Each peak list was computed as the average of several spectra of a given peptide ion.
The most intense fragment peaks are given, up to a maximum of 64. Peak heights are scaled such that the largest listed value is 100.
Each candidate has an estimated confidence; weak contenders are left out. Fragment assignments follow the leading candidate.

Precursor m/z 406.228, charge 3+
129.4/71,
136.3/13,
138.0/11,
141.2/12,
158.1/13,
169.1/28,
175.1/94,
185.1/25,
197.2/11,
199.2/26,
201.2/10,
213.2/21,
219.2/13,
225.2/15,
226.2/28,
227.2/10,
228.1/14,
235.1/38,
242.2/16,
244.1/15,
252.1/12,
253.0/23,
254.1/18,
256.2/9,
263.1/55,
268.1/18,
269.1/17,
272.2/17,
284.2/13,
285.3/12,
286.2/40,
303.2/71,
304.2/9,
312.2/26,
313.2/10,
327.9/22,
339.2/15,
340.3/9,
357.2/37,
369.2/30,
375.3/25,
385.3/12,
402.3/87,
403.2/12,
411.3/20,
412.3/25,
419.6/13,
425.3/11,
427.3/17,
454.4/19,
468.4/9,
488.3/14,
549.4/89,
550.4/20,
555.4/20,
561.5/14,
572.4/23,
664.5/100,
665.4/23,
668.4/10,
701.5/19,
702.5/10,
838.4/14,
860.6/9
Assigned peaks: y1 +R at 175.1, y2 +Q at 303.2, y3 +V at 402.3, y4 +F at 549.4, y5 +D at 664.5, y7 +PV at 860.6, y8^2+ +D at 488.3, b2 +LK at 242.2, b3 +D at 357.2, b4 +P at 454.4, b6 +VD at 668.4, y1-NH3 at 158.1, y2-NH3 at 286.2, b2-NH3 at 225.2, b3-H2O at 339.2, y3 isotope at 403.2, y4 isotope at 550.4, y5 isotope at 665.4
Top hit: LKDPVDFVQR (99%)
Modified residues: none | Formula: C55H89N15O16 | Matched intensity: 44% | Residues whose order the peaks leave open: L1-K2

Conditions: Sample source (organism): Zea mays. The technique used to fragment the peptides was HCD. Low-resolution MS/MS; allow 0.5 m/z on fragment masses.